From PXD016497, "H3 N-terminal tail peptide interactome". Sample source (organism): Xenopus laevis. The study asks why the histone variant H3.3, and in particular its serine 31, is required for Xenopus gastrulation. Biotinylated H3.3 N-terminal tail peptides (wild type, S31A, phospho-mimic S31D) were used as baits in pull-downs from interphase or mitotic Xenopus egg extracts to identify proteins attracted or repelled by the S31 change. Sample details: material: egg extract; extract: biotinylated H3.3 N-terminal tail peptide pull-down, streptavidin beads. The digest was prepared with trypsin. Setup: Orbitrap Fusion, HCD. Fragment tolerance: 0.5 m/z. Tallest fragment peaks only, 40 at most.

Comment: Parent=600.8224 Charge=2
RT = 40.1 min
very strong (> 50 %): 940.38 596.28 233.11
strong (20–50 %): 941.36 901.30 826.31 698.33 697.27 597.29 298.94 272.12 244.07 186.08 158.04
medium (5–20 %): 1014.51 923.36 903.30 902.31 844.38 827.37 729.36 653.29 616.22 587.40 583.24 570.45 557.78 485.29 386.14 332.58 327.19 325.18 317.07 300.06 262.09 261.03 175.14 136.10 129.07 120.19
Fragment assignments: 175.14 -> y1 +R | 272.12 -> y2 +P | 386.14 -> y3 +N | 596.28 -> y5 +PI | 697.27 -> y6 +T | 826.31 -> y7 +E | 940.38 -> y8 +N | 261.03 -> b2 +LF | 158.04 -> y1-17 | 923.36 -> y8-17 | 233.11 -> a2 | 597.29 -> y5 iso1 | 827.37 -> y7 iso1 | 941.36 -> y8 iso1
Possible sequences:
1. LFNETPINPR [0.99]
Modified residues: none; Molecular formula: C54H85N15O16; Theoretical neutral mass: 1199.6299 Da; Precursor mass error: +0.3 ppm; Backbone bonds with an ion: 7 of 9; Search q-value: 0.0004; Neutral mass: 1199.630 Da